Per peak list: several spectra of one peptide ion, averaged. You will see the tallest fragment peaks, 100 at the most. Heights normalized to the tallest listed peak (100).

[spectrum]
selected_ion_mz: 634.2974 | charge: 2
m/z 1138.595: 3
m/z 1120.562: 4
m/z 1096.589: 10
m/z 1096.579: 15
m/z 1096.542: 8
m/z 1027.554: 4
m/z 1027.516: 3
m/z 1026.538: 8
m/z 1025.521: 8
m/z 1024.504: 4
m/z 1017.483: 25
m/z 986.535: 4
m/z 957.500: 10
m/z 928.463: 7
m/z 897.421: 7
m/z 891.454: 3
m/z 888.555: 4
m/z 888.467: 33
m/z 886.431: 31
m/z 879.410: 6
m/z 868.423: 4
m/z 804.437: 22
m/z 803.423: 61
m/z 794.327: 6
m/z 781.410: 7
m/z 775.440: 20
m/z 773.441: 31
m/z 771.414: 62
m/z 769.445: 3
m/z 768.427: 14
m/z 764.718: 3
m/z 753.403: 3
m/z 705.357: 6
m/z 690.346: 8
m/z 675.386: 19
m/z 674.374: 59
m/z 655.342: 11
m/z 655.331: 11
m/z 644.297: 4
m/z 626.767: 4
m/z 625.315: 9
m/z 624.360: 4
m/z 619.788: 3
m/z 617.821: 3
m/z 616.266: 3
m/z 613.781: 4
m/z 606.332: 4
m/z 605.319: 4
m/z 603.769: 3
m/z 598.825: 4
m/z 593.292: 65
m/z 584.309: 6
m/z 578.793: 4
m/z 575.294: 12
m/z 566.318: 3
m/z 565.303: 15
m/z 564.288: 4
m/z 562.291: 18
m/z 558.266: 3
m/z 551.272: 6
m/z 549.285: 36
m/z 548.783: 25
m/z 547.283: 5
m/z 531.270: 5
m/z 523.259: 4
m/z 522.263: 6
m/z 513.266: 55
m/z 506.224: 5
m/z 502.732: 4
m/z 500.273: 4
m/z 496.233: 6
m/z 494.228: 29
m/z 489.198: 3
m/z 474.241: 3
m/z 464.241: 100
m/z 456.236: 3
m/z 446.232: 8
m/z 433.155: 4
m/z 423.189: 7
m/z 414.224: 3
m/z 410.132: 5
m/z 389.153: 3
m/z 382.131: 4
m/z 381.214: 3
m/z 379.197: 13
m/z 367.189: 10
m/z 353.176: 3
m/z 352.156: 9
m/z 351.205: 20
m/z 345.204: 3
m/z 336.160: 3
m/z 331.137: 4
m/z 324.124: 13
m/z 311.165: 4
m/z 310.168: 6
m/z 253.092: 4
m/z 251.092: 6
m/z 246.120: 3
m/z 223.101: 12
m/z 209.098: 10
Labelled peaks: a2+ 223.101 | b2+ 251.092 | y3+ 345.204 | b3+ 382.131 | y4-H2O+ 456.236 | y4+ 474.241 | y5-NH3+ 558.266 | y5+ 575.294 | y6+ 674.374 | y6+ isotope 675.386 | y7-H2O+ 753.403 | y7+ 771.414 | b7+ 794.327 | y8-H2O+ 868.423 | y8+ 886.431 | y9+ 1017.483
Best candidate: SYMDPVTETPK (99%)
Calculated mass: 1266.5802 Da | Intensity explained: 21% | Backbone bonds with an ion: 7 of 10

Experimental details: Origin (species): Zea mays. Tandem mass spectra were obtained by CID.